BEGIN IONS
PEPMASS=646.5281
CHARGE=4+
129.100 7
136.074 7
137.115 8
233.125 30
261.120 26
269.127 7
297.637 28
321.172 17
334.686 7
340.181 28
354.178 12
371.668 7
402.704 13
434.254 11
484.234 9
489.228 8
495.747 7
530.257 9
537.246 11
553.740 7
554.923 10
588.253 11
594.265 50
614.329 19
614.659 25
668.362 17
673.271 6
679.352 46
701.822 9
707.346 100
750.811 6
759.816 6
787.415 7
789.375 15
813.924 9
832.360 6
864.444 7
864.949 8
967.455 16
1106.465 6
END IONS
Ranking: no confident match
Observed mass: 2582.083 Da

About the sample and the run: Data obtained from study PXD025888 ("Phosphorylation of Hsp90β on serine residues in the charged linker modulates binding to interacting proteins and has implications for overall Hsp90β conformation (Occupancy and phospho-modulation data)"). Sampled organism(s): Homo sapiens. Data were collected on Orbitrap Fusion.